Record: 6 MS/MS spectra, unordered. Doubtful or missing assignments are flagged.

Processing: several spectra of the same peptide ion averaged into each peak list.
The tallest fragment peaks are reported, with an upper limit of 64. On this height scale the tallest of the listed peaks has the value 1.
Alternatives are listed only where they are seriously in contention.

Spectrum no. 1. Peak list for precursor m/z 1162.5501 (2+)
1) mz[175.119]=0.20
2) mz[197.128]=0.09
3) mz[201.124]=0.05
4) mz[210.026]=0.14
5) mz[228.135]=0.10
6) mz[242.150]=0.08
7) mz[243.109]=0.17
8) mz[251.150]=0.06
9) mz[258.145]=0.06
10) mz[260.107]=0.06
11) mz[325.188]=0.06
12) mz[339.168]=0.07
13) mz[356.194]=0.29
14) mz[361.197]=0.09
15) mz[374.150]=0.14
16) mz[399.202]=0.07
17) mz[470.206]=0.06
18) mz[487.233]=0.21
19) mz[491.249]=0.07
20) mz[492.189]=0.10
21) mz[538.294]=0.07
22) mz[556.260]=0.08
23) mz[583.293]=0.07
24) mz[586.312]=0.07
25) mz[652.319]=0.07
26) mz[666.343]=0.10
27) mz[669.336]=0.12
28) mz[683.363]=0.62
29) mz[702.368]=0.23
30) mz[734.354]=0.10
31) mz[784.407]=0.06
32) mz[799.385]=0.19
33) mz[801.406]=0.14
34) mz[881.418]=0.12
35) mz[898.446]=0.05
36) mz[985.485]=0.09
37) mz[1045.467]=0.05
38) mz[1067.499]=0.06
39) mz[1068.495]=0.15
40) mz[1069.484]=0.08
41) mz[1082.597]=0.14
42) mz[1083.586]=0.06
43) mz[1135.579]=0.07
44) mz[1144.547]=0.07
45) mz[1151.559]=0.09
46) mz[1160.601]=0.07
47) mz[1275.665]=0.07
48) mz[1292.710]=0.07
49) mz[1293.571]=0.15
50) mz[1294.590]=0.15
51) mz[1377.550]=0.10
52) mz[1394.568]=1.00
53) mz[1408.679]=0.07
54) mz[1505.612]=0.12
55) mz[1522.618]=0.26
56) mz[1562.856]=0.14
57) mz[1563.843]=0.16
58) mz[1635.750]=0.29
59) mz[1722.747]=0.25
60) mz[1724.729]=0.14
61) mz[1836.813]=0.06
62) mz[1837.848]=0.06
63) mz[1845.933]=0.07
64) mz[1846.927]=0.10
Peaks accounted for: 702.368 y6, 1408.679 y12, 898.446 y15++, 201.124 b2, 258.145 y2-H2O
Possible sequences:
* ISAWAEEETNSYQLPESLEK (60%)

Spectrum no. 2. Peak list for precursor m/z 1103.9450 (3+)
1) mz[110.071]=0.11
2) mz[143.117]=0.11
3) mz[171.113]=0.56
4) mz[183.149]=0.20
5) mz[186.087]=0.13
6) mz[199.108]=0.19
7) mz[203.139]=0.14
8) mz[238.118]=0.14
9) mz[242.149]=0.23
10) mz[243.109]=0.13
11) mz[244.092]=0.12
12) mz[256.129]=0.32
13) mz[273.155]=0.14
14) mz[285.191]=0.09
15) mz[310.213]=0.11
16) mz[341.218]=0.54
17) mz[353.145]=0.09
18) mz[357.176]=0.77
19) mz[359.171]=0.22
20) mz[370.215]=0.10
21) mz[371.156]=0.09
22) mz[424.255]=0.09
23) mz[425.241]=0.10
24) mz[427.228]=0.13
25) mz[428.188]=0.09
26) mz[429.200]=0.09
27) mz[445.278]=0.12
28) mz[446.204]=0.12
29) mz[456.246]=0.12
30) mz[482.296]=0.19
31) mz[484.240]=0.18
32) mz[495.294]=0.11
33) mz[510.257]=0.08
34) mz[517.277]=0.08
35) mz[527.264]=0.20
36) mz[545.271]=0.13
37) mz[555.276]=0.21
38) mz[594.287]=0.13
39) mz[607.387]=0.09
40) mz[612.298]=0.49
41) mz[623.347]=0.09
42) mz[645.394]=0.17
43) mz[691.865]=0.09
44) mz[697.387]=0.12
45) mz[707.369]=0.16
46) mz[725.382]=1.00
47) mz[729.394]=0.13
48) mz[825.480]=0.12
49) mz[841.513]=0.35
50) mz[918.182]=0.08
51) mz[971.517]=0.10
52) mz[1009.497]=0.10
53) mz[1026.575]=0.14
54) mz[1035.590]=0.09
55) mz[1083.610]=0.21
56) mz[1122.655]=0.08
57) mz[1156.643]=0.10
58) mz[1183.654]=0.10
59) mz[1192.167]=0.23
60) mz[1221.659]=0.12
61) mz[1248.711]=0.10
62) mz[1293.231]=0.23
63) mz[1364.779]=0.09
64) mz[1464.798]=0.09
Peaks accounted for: 203.139 y2, 825.480 y9, 1122.655 y12, 1364.779 y15, 1293.231 y26++, 171.113 b2, 242.149 b3, 357.176 b4, 555.276 b6, 612.298 b7, 725.382 b8, 594.287 b7-H2O, 707.369 b8-H2O, 143.117 a2, 697.387 a8, 186.087 internal NA, 199.108 internal PT, 238.118 internal PTG-H2O, 243.109 internal NAG, 244.092 internal GAD, 256.129 internal PTG, 310.213 internal PLV, 359.171 internal PFN, 371.156 internal DPTG, 424.255 internal PLVN, 446.204 internal PFNS, 495.294 internal PLVNA, 545.271 internal PFNSV, 607.387 internal PLSPLV, 110.071 imm H
Possible sequences:
* IGADPTGLPFNSVIALELHGGKPLSPLVNAGAIA (90%)

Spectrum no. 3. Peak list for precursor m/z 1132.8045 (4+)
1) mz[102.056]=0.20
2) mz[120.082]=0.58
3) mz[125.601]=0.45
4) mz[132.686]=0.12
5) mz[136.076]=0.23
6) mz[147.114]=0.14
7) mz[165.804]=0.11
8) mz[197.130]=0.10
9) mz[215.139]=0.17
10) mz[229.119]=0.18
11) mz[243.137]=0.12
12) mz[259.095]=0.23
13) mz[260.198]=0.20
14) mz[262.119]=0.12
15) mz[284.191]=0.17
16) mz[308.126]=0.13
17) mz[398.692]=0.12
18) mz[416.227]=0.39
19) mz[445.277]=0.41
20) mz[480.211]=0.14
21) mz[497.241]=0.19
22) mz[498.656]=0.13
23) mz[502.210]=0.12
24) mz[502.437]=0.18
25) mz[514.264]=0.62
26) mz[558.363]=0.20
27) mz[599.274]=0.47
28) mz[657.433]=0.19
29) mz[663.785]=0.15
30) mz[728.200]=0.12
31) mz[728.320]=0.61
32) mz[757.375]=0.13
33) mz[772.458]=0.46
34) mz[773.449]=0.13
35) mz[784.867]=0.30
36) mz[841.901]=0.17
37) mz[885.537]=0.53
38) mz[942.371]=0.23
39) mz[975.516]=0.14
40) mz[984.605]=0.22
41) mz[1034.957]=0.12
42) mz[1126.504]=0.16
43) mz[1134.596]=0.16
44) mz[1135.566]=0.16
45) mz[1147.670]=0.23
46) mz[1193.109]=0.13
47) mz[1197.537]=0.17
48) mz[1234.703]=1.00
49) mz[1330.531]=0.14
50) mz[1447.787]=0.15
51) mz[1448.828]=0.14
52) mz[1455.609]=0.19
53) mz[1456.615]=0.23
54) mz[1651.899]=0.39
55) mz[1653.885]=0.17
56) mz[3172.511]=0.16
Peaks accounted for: 147.114 y1, 260.198 y2, 445.277 y4, 558.363 y5, 657.433 y6, 772.458 y7, 885.537 y8, 984.605 y9, 1147.670 y10, 1234.703 y11, 1447.787 y13, 1651.899 y15, 215.139 b2, 514.264 b5, 1126.504 b10, 1197.537 b11, 1455.609 b13, 197.130 b2-H2O, 497.241 b5-NH3, 229.119 internal LD, 243.137 internal EI, 259.095 internal EE, 262.119 internal FN, 308.126 internal YSG, 102.056 imm E, 120.082 imm F, 136.076 imm Y, 773.449 y7 M+1, 1456.615 b13 M+1
Possible sequences:
* ITANNPEQEEAEEILDVTYSGAEMEIGFNVSYVLDVLNALK (90%)

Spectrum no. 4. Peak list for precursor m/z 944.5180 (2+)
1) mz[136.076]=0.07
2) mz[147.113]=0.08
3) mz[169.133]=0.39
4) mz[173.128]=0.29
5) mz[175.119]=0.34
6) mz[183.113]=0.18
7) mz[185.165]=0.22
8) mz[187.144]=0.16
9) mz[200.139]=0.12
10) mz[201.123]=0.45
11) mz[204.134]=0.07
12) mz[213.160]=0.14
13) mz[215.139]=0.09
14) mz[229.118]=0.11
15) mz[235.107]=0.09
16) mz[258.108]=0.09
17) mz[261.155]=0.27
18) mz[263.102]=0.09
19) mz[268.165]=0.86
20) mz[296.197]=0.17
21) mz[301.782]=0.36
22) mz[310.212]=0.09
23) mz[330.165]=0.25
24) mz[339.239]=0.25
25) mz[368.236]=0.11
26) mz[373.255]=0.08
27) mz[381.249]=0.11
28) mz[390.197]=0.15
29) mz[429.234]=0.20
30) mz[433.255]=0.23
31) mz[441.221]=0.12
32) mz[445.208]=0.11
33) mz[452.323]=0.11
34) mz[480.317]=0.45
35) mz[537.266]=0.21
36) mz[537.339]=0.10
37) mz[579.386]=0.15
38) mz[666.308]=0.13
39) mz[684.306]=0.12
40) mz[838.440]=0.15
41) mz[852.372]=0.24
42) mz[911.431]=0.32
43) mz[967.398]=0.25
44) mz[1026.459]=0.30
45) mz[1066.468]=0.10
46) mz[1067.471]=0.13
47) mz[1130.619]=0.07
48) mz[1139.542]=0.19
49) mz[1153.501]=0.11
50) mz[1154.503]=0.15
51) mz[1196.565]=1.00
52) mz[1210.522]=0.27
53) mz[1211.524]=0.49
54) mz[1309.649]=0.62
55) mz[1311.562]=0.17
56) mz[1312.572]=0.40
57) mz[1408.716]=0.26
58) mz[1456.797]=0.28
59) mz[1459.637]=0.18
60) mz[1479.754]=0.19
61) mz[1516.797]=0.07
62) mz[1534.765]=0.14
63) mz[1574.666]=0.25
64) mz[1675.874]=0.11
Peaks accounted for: 175.119 y1, 441.221 y3, 684.306 y5, 911.431 y7, 1026.459 y8, 1139.542 y9, 1196.565 y10, 1309.649 y11, 1408.716 y12, 1479.754 y13, 1675.874 y15, 838.440 y15++, 213.160 b2, 310.212 b3, 480.317 b5, 579.386 b6, 185.165 a2, 452.323 a5, 268.165 internal PVA, 296.197 internal VPV, 537.339 internal PVAVLG
Possible sequences:
* IVPVAVLGIDNINEHER (99%)

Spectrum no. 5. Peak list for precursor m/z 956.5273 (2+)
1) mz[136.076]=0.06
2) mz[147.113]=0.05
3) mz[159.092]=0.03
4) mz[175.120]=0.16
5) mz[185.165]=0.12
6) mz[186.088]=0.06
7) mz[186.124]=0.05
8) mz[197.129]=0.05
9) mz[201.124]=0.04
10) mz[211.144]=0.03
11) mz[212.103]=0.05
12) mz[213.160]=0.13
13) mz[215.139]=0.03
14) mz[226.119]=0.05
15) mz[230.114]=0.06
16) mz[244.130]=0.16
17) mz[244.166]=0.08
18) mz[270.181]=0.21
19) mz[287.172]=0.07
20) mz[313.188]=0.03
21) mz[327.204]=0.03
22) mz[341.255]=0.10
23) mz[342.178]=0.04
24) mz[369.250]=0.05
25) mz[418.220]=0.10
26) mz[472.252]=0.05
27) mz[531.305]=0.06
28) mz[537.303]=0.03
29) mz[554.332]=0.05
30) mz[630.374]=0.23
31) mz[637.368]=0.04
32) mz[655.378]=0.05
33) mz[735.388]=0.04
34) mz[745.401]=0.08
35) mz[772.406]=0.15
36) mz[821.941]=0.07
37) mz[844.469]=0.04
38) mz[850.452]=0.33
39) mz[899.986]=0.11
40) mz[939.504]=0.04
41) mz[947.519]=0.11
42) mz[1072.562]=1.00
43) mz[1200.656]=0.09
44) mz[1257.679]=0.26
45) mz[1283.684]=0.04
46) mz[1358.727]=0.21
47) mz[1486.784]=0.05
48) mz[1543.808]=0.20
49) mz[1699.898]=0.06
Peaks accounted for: 175.120 y1, 418.220 y3, 531.305 y4, 630.374 y5, 745.401 y6, 844.469 y7, 1072.562 y9, 1200.656 y10, 1257.679 y11, 1358.727 y12, 1486.784 y13, 1543.808 y14, 772.406 y14++, 821.941 y15++, 1699.898 y16, 850.452 y16++, 899.986 y17++, 213.160 b2, 270.181 b3, 369.250 b4, 554.332 b6, 655.378 b7, 735.388 y13-NH3++, 537.303 b6-NH3, 637.368 b7-H2O, 185.165 a2, 341.255 a4, 947.519 prec-H2O++, 186.088 internal GQ, 186.124 internal GK, 212.103 internal QT-H2O, 230.114 internal QT, 287.172 internal TGK, 313.188 internal VGVG, 342.178 internal GVGQ, 159.092 imm W
Possible sequences:
* IVGVGQTGKPMVDVIGWR (99%)

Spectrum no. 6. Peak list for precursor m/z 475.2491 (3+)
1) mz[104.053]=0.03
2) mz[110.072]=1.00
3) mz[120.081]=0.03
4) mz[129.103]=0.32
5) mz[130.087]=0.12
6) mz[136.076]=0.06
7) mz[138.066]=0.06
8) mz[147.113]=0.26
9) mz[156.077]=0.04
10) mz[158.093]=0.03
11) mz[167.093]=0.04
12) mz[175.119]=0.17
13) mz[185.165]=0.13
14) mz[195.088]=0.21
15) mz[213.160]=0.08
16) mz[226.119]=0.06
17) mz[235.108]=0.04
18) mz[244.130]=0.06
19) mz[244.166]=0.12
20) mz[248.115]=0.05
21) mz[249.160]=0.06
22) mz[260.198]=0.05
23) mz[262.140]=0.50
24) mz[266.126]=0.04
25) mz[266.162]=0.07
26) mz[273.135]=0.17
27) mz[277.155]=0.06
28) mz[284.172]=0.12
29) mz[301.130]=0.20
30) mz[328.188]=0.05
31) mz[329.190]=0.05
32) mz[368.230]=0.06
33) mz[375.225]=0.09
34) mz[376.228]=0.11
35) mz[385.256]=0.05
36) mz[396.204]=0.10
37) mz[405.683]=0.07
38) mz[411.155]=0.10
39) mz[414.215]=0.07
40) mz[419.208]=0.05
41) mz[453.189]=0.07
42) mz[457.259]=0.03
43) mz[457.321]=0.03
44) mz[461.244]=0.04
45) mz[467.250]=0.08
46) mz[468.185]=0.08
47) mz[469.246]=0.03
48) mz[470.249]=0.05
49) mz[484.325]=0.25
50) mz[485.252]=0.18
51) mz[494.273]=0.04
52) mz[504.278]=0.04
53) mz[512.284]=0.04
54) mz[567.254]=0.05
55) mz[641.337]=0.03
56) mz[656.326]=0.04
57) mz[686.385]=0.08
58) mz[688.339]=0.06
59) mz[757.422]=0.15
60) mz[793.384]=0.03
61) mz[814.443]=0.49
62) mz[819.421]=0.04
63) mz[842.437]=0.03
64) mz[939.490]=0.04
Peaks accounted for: 147.113 y1, 284.172 y2, 512.284 y4, 842.437 y7, 939.490 y8, 470.249 y8++, 301.130 b2, 414.215 b3, 485.252 b4, 129.103 y1-H2O, 130.087 y1-NH3, 266.162 y2-H2O, 494.273 y4-H2O, 461.244 y8-H2O++, 396.204 b3-H2O, 273.135 a2, 457.259 a4, 469.246 prec-H2O+++, 656.326 internal PSDKLD, 110.072 imm H, 136.076 imm Y
Possible sequences:
* HYLAPSDKLDHK (99%)

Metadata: organism=Escherichia coli. Fragmentation used: HCD.